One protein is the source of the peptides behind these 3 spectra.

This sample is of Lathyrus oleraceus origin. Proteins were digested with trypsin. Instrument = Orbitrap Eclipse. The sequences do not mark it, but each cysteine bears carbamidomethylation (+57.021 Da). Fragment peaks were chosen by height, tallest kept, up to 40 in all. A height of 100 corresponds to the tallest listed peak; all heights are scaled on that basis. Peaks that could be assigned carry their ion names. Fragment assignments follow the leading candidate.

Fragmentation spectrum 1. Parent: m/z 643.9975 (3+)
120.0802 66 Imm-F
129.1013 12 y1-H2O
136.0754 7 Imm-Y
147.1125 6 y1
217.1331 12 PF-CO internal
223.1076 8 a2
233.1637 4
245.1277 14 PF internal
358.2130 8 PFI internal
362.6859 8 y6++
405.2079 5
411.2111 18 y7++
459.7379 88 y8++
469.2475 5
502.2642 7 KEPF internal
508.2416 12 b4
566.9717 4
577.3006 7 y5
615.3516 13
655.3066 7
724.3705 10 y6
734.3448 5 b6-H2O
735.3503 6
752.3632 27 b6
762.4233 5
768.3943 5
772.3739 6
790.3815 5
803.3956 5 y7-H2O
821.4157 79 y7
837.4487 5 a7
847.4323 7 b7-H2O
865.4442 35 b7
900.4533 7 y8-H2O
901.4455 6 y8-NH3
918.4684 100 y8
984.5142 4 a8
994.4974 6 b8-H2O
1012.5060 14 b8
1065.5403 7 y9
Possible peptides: {"SYKEPFIFPPFNQSTK": "99%"}

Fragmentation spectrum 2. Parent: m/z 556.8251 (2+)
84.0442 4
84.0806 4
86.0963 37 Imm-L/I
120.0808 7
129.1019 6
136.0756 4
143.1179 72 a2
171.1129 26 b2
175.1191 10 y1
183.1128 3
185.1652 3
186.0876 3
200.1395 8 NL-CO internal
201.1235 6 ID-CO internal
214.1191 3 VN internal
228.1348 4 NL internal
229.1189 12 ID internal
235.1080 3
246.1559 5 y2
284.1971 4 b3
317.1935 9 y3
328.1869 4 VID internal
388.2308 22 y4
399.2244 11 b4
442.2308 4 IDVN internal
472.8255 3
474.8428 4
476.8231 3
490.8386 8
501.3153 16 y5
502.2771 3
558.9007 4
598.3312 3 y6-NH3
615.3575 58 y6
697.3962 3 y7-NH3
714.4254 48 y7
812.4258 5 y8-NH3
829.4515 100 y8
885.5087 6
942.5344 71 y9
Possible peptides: {"AVIDVNLAAAR": "99%"}

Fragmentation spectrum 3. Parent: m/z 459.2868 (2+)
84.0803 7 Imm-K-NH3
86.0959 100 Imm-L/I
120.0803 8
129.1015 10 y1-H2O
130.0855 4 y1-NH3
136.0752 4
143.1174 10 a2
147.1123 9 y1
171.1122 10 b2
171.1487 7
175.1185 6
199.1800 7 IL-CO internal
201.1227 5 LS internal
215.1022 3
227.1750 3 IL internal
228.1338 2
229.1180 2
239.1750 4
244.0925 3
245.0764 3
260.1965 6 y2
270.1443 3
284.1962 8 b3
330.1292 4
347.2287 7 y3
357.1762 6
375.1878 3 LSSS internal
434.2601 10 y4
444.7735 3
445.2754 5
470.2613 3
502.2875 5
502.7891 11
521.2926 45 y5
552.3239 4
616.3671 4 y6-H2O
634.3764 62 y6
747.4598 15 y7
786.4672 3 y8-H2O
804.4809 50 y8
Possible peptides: {"LGILSSSLK": "99%"}

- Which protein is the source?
  CBM20 domain-containing protein (KIW84_021965, A0A9D5B621, Pisum sativum).

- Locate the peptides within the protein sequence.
  SYKEPFIFPPFNQSTK (390-405), AVIDVNLAAAR (760-770), LGILSSSLK (911-919).

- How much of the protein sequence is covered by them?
  4% (36 of 977 residues).